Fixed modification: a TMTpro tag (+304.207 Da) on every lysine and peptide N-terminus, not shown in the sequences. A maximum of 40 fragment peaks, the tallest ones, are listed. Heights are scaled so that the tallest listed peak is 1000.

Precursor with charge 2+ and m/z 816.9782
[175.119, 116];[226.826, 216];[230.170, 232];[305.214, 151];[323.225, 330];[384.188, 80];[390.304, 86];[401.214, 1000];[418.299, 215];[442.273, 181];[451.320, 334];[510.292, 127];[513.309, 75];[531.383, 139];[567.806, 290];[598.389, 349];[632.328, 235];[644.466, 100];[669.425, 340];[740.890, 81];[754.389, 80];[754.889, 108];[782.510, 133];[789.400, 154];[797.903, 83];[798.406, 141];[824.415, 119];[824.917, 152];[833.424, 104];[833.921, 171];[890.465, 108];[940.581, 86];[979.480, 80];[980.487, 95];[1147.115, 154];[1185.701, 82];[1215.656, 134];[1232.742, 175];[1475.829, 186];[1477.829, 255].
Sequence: IIITSATIDPER (confidence 0.90)
Elemental formula: C66[13C]7H126N16[15N]2O23
Calculated mass: 1631.9419 Da
Precursor mass error: -0.0 ppm
Explained intensity: 30%
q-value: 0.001
Annotated peaks: 401.214 y3; 418.299 b1; 1232.742 b9; 305.214 cleaved tag; 531.383 b2; 1215.656 y11; 175.119 y1; 644.466 b3; 390.304 a1; 384.188 y3-NH3

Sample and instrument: Proteins were cut into peptides with trypsin. The spectra were recorded on Orbitrap Fusion Lumos.